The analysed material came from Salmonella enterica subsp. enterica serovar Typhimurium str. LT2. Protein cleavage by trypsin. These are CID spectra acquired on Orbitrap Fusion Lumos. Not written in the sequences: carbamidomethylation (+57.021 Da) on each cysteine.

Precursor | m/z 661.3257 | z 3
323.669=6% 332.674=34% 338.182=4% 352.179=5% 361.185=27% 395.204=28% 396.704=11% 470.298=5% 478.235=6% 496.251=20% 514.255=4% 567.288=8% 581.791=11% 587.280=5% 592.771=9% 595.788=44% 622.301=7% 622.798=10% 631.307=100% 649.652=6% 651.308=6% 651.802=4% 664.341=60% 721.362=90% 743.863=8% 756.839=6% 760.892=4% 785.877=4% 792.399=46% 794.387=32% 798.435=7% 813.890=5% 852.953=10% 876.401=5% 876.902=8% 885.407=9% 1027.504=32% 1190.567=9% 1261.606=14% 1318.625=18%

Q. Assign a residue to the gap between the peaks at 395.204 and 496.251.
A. The two peaks differ by 101.047; this matches threonine (T), residue mass 101.048.

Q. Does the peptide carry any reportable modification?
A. No, none.

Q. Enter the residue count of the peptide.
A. 19 residues.

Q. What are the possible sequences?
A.
* VLSAVNDVNDYAGPATGYR	99%

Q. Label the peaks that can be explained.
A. 323.669 -> y6-H2O++ | 332.674 -> y6++ | 338.182 -> y2 | 352.179 -> y7-H2O++ | 361.185 -> y7++ | 395.204 -> y3 | 396.704 -> y8++ | 470.298 -> b5 | 478.235 -> y9++ | 496.251 -> y4 | 567.288 -> y5 | 592.771 -> y11++ | 664.341 -> y6 | 721.362 -> y7 | 756.839 -> y14++ | 792.399 -> y8 | 798.435 -> b8 | 876.401 -> y17-H2O++ | 876.902 -> y17-NH3++ | 885.407 -> y17++ | 1027.504 -> b10 | 1190.567 -> b11 | 1261.606 -> b12 | 1318.625 -> b13

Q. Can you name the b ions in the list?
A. b5, b8, b10, b11, b12 and b13.

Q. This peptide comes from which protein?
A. Propanediol dehydratase large subunit (pduC, P37450, Salmonella typhimurium), residues 514 to 532; number of other genes with the same peptide: 6.

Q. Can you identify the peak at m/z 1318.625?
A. The m/z 1318.625 peak is b13, meaning the first 13 residues (VLSAVNDVNDYAG), charge 1+.